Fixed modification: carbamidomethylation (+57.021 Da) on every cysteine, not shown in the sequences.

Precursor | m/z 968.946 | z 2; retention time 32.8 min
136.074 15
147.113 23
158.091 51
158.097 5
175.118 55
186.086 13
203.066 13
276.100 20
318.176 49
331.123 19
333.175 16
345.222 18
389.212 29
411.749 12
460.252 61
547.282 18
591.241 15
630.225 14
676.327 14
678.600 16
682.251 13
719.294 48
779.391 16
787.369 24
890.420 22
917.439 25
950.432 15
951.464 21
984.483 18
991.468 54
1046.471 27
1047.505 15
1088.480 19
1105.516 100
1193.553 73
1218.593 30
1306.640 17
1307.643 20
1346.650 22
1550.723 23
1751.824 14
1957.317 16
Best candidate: ISDQM(+15.99)QINTDVTDAAGNK (99%)
Modified residues: oxidation on M5
Intensity explained: 49%
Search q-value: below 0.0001
Species: Phaeodactylum tricornutum
Order taken from the database: I1-M5, D10-V11, T12-D13, G16-N17
Ion assignments: {"147.113": "y1", "203.066": "SD internal", "276.100": "QM(+15.99) internal", "318.176": "y3", "331.123": "SDQ internal", "389.212": "y4", "460.252": "y5", "591.241": "b5", "676.327": "y7", "719.294": "b6", "890.420": "y9", "991.468": "y10", "1088.480": "y11-NH3", "1105.516": "y11", "1218.593": "y12", "1346.650": "y13"}

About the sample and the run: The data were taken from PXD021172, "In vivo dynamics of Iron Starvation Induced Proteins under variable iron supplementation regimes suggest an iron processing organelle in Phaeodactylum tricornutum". The sample comes from Phaeodactylum tricornutum. Recorded for this sample: material: cells. Enzyme used for proteolysis: trypsin. Recorded on Q Exactive Plus.